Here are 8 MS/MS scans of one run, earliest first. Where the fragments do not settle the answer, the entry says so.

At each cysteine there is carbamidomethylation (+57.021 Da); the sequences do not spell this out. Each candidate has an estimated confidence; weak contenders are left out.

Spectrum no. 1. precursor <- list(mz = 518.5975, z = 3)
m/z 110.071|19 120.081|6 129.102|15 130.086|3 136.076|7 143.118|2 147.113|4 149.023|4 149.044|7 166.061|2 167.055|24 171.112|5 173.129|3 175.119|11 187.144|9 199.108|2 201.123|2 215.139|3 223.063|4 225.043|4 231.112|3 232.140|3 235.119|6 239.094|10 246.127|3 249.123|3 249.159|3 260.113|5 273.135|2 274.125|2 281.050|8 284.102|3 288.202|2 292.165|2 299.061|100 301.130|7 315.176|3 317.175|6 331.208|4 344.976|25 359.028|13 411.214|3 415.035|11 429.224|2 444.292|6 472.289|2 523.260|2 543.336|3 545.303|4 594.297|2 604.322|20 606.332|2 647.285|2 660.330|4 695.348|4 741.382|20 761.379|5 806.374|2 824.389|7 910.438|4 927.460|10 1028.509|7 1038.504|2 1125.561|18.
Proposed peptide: KYHPTWHCIVGR (prob. 99%)
Modified residues: only the fixed ones
Formula: C71H104N22O16S
Theoretical neutral mass: 1552.7721 Da
Share of listed intensity explained: 28%
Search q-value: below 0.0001
Precursor neutral mass: 1552.771 Da
Identified fragments:
  175.119 y1
  232.140 y2
  331.208 y3
  444.292 y4
  604.322 y5
  741.382 y6
  927.460 y7
  1028.509 y8
  1125.561 y9
  292.165 b2
  429.224 b3
  910.438 y7-NH3
  411.214 b3-H2O
  110.071 immonium H
  136.076 immonium Y

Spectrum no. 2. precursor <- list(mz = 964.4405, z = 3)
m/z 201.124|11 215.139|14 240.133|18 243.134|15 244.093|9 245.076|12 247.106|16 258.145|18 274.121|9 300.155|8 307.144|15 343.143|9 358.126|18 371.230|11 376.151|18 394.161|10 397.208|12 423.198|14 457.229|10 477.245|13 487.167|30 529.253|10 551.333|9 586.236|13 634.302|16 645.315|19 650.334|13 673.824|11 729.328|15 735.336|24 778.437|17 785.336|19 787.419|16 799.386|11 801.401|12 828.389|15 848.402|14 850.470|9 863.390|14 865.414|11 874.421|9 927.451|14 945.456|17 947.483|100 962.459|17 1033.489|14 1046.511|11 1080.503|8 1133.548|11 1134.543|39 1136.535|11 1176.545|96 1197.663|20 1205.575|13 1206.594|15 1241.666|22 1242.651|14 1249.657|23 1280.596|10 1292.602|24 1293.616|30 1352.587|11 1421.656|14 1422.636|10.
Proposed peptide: EKLCYVALDFDQEM(+15.99)STASHSSSLEK (prob. 90%)
Modified residues: oxidation on M14
Formula: C122H191N31O46S2
Theoretical neutral mass: 2890.3001 Da
Share of listed intensity explained: 12%
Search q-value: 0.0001
Precursor neutral mass: 2890.300 Da
Identified fragments:
  650.334 y6
  874.421 y8
  945.456 y9
  1046.511 y10
  1133.548 y11
  1280.596 y12
  258.145 b2
  371.230 b3
  927.451 y9-H2O
  240.133 b2-H2O
Probable co-eluting peptide: YTELESATAVQEESGWK (2+), giving b3 394.161, y4 477.245, y7 863.390, y8 962.459, y9 1033.489, y10 1134.543, y11 1205.575, y13 1421.656

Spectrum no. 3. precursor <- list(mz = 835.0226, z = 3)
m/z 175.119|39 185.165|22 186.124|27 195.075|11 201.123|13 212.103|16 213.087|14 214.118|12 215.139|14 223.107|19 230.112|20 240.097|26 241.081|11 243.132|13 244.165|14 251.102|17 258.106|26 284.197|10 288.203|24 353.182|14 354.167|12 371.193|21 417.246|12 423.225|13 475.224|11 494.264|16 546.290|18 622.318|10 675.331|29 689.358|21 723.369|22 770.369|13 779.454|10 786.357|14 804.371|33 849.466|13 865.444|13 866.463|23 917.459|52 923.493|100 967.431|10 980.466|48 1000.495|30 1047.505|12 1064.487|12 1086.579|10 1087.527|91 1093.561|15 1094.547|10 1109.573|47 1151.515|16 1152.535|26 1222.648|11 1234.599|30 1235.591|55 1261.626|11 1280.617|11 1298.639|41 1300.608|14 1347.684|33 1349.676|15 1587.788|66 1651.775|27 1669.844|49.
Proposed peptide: NVDM(+15.99)SEEM(+15.99)QQDAIDAATQAFEK (prob. 90%)
Modified residues: oxidation on M4 and oxidation on M8
Formula: C101H159N27O43S2
Theoretical neutral mass: 2502.0526 Da
Share of listed intensity explained: 13%
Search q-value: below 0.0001
Precursor neutral mass: 2502.046 Da
Identified fragments:
  423.225 y3
  494.264 y4
  622.318 y5
  723.369 y6
  865.444 y8
  980.466 y9
  1093.561 y10
  214.118 b2
  353.182 y6-H2O++
  1261.626 y12-H2O
  186.124 a2

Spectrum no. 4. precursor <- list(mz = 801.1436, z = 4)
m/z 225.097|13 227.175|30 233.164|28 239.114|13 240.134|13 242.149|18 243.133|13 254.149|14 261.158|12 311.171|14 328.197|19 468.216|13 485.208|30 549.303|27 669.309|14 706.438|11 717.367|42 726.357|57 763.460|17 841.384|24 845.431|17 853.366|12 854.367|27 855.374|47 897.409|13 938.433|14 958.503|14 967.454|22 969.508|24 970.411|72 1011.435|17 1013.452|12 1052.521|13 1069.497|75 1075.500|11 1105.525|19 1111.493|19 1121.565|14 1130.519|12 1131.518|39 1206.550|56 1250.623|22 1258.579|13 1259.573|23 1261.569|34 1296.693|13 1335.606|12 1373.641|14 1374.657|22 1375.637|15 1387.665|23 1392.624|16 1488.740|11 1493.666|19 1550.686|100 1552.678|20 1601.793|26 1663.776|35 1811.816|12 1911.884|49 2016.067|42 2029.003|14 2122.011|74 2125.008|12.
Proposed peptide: GGGALSAVAATHSPITFIGTGEHVEDFEQFR (prob. 90%)
Modified residues: none
Formula: C142H213N39O46
Theoretical neutral mass: 3200.5527 Da
Share of listed intensity explained: 44%
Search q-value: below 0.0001
Precursor neutral mass: 3200.545 Da
Identified fragments:
  726.357 y5
  841.384 y6
  970.411 y7
  1069.497 y8
  1206.550 y9
  1335.606 y10
  1392.624 y11
  1493.666 y12
  1550.686 y13
  1663.776 y14
  1911.884 y16
  2122.011 y18
  897.409 y15-NH3++
  1052.521 y18-H2O++
  225.097 b4-H2O
  233.164 int FI-CO
  239.114 int TH
  242.149 int GAL
  261.158 int FI

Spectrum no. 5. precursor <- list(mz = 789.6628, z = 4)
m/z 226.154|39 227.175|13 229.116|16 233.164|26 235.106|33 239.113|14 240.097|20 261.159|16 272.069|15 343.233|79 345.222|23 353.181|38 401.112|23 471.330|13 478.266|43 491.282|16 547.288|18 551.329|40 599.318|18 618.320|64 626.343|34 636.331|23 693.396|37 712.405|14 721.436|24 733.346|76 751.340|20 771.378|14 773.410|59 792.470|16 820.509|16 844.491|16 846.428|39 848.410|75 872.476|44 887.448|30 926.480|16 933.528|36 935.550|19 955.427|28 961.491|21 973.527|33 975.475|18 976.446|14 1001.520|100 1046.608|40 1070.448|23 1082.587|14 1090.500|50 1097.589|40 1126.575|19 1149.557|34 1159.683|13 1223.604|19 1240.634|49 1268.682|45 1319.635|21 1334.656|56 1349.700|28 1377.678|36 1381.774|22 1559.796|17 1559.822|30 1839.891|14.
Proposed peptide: SFNTVEIRPEMLGHYLGEFSITYKPVK (prob. 60%)
Precursor neutral mass: 3154.622 Da
Identified fragments:
  343.233 y3
  471.330 y4
  935.550 y8
  1268.682 y11
  1381.774 y12
  235.106 b2
  626.343 y11-NH3++
  1334.656 b23-NH3++
Probable co-eluting peptide: RGPPFAFVEFEDELDASDAVR (3+), giving y3 345.222, y6 618.320, y7 733.346, b7 773.410, y8 846.428, b8 872.476, y9 975.475, b9 1001.520, y10 1090.500

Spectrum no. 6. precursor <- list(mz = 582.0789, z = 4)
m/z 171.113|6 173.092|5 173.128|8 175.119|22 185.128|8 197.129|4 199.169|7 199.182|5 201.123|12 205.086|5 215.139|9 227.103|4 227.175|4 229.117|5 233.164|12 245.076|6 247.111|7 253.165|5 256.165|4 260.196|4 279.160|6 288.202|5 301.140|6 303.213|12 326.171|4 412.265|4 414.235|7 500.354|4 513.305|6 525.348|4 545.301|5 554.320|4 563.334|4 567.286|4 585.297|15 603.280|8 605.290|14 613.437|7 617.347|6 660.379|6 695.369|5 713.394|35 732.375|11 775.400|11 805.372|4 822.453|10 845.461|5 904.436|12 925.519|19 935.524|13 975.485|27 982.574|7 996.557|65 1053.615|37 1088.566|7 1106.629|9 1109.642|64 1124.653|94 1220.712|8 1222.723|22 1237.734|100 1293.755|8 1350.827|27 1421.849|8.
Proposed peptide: GLKDVFDEAILAALRPPTDRK (prob. 99%)
Modified residues: none
Formula: C104H173N29O31
Theoretical neutral mass: 2324.2852 Da
Share of listed intensity explained: 52%
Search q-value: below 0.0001
Precursor neutral mass: 2324.286 Da
Identified fragments:
  303.213 y2
  713.394 y6
  982.574 y8
  1053.615 y9
  1124.653 y10
  1237.734 y11
  1350.827 y12
  1421.849 y13
  171.113 b2
  414.235 b4
  513.305 b5
  660.379 b6
  775.400 b7
  904.436 b8
  975.485 b9
  1088.566 b10
  1106.629 y10-H2O
  554.320 y10-NH3++
  1220.712 y11-NH3
  185.128 int AI
  199.182 int IL-CO
  227.175 int IL
  245.076 int DE
  256.165 int LAA
  412.265 int AALR
  567.286 int PPTDR

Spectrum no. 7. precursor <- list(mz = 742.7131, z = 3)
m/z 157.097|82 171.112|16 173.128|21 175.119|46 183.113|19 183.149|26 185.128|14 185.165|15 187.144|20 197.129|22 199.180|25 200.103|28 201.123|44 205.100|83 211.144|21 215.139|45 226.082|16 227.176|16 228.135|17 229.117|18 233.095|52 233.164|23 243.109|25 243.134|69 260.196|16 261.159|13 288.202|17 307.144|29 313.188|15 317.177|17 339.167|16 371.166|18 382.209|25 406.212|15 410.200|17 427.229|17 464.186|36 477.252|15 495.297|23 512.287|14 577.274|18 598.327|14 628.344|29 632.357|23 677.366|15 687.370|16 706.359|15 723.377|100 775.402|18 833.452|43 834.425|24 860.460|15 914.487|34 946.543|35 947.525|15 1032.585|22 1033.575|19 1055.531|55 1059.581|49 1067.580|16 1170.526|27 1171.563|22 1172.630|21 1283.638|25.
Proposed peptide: TMLELLNQLDGFQPNHDIK (prob. 90%)
Modified residues: none
Formula: C98H156N26O31S
Theoretical neutral mass: 2225.1151 Da
Share of listed intensity explained: 25%
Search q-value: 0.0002
Precursor neutral mass: 2225.117 Da
Identified fragments:
  260.196 y2
  512.287 y4
  723.377 y6
  1055.531 y9
  1283.638 y11
  706.359 y12++
  233.095 b2
  834.425 y7-NH3
  577.274 y10-NH3++
  205.100 a2
  464.186 int PNHD

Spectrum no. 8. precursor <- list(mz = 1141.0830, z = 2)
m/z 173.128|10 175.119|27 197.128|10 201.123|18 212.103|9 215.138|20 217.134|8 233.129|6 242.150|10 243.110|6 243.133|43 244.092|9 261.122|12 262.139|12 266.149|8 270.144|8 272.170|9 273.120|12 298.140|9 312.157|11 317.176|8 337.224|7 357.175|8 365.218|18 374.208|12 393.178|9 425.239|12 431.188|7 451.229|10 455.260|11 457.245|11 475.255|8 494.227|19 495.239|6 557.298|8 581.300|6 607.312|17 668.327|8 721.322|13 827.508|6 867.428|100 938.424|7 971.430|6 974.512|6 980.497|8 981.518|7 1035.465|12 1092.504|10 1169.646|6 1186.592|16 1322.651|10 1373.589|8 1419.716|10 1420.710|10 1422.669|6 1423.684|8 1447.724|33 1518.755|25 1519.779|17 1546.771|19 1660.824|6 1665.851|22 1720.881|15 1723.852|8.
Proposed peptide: IELSSSLQTDINLPYLTMDK (prob. 90%)
Modified residues: none
Formula: C100H165N23O35S
Theoretical neutral mass: 2280.1559 Da
Share of listed intensity explained: 34%
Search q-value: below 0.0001
Precursor neutral mass: 2280.151 Da
Identified fragments:
  262.139 y2
  393.178 y3
  494.227 y4
  607.312 y5
  867.428 y7
  980.497 y8
  1322.651 y11
  243.133 b2
  425.239 b4-H2O
  215.138 a2
  374.208 int LPY
  475.255 int PYLT
  721.322 int PYLTMD

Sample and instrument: The sample is from Schistosoma mansoni. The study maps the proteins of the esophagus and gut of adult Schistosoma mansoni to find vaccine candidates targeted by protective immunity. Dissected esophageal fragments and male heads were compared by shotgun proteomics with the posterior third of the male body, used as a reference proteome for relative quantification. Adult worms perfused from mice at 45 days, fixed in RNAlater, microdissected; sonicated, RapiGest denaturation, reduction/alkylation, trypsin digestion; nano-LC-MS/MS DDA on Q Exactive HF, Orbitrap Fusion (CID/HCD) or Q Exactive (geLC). Experimental condition: material: male head; time: adult, 45 days after mouse infection; sex: male. Proteolysis: trypsin.